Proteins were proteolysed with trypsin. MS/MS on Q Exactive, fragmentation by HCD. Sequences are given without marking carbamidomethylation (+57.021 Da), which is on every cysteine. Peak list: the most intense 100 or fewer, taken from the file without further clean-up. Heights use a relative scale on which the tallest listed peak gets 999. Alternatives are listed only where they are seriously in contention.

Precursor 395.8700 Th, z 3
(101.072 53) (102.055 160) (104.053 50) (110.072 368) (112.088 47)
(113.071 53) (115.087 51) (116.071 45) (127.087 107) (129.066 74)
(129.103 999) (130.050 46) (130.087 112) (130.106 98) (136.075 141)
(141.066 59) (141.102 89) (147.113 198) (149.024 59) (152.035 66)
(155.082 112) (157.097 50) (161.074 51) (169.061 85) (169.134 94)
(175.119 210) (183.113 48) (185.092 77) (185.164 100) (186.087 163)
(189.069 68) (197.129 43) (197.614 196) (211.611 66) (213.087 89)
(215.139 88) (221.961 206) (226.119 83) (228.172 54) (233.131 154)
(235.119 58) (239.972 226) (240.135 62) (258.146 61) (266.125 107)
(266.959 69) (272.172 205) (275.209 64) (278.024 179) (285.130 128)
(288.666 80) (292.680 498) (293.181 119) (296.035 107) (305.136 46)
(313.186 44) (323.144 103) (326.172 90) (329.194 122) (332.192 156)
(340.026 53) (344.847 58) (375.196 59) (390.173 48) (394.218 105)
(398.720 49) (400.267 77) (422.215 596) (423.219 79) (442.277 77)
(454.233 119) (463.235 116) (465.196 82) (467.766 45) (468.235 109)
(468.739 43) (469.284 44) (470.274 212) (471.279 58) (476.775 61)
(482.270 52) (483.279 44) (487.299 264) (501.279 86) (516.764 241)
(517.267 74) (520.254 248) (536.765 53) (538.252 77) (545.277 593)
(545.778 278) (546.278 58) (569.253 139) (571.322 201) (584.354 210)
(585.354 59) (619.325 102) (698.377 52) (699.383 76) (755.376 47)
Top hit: M[Oxidation]IEPDPSKPR 99%
Chemical formula: C50H84N14O17S
Theoretical neutral mass: 1184.5860 Da
Error: +1.9 ppm
Intensity explained: 23%
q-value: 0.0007
Stretches of unproven order: M1-E3
Assigned peaks:
  175.119 y1
  272.172 y2
  400.267 y3
  487.299 y4
  584.354 y5
  292.680 y5²⁺
  699.383 y6
  398.720 y7²⁺
  390.173 b3
  469.284 y4-H2O
  470.274 y4-NH3
  454.233 y8-H2O²⁺
  197.129 b2-CH4SO
  326.172 b3-CH4SO
  538.252 b5-CH4SO
  233.131 a2
  313.186 internal-PSK
  102.055 immonium E
  104.053 immonium M
  112.088 immonium R-NH3
  293.181 y5²⁺ M+1
  471.279 y4-NH3 M+1
  585.354 y5 M+1